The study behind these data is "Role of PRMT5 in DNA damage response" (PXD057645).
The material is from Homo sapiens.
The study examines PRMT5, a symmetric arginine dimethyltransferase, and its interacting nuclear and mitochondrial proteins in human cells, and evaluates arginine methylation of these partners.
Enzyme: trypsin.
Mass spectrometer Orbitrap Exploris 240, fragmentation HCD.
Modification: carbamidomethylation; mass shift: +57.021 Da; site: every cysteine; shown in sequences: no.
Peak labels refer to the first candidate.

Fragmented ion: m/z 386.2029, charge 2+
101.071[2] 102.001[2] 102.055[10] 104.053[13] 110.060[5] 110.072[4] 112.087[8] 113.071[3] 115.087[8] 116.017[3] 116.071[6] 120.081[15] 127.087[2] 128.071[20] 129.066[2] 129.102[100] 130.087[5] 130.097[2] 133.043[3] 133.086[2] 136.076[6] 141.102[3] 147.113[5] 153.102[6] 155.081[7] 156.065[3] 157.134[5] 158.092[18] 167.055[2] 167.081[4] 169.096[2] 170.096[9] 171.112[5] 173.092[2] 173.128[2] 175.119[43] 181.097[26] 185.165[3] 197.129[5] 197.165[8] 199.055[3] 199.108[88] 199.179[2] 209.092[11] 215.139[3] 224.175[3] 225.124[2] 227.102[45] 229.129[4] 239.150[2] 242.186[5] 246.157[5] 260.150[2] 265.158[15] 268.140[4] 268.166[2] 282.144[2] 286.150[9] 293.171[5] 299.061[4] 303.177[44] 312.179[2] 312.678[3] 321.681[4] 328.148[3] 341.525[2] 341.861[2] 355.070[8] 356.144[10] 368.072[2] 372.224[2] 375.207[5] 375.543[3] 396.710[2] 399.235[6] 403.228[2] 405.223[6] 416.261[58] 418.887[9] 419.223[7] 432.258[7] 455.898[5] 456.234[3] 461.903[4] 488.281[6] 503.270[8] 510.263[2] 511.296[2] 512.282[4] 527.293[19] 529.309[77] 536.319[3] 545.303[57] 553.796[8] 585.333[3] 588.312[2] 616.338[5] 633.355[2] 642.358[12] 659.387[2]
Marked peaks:
199.11: a2+
416.26: y4+
545.30: y5+
227.10: b2+
303.18: y3+
175.12: y1+
128.07: a1+
527.29: y5-H2O+
158.09: y1-NH3+
209.09: b2-H2O+
102.06: imm E
356.14: b3+
286.15: y3-NH3+
112.09: imm R-NH3
399.24: y4-NH3+
616.34: y6+
171.11: int(LG)
246.16: y2+
229.13: y2-NH3+
328.15: a3+
156.07: b1+
101.07: int(GA-CO)
129.07: int(GA)
Proposed peptides:
- [Delta:H(2)C(2)]-EAELGAR | 0.85
Backbone bonds with an ion: 6 of 6
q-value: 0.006
Neutral mass: 770.391 Da
Order taken from the database: none